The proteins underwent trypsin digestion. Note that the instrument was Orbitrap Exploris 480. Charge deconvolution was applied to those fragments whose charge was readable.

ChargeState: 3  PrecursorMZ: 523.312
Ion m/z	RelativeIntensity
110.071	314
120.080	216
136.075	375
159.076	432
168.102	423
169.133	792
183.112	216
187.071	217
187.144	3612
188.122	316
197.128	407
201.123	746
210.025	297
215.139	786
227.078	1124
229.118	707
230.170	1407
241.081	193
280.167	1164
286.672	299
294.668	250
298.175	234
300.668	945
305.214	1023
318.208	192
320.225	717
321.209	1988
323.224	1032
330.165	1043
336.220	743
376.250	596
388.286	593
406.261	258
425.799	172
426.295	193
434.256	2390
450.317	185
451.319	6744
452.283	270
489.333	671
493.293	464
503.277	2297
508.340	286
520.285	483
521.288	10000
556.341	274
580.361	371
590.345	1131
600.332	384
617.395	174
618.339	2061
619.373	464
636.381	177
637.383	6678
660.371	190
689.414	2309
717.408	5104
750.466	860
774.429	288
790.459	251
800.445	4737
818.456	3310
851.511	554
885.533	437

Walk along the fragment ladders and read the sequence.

The neutral mass is 1566.914 Da for the 3+ precursor at m/z 523.312.

y series read C-terminus first; origin at water plus a proton (19.018):
y1 451.319: +432.301 = K(+304.21)
y(n) 637.383: +186.064 = possibly W, or A + D, or E + G
y(n) 750.466: +113.083 = L/I
y(n) 851.511: +101.045 = T
From the final y ion to the full peptide (MH+): 716.41 = a gap of unknown composition

Stepping through the b ions from the N-terminus, beginning from a proton (1.007):
b1 434.256: +433.249 = E with the terminal +304.21
b2 521.288: +87.032 = S
b3 618.339: +97.051 = P
b4 717.408: +99.069 = V
b5 818.456: +101.048 = T

So far the sequence reads [TMTpro]-ESPVTL[186.064]K[TMTpro], with masses in place of the unread parts. L = Leu or Ile.

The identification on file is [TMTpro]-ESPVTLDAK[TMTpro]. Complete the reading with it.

DA weighs 186.064, for the gap of 186.064.
Peptide mass: 1566.911 Da (calculated).

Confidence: near certain, 99%
Peak labels: 159.076 -> internal-DA-CO | 169.133 -> internal-PV-CO | 183.112 -> internal-VT-H2O | 187.071 -> internal-DA | 187.144 -> internal-TL-CO | 197.128 -> internal-PV | 201.123 -> internal-VT | 215.139 -> internal-TL | 229.118 -> internal-LD | 280.167 -> internal-PVT-H2O | 298.175 -> internal-PVT | 305.214 -> intact tag | 330.165 -> internal-TLD | 406.261 -> a(1) | 434.256 -> b(1) | 451.319 -> y(1) | 493.293 -> a(2) | 503.277 -> b(2)-H2O | 521.288 -> b(2) | 590.345 -> a(3) | 600.332 -> b(3)-H2O | 618.339 -> b(3) | 619.373 -> y(3)-H2O | 637.383 -> y(3) | 689.414 -> a(4) | 717.408 -> b(4) | 750.466 -> y(4) | 790.459 -> a(5) | 800.445 -> b(5)-H2O | 818.456 -> b(5) | 851.511 -> y(5)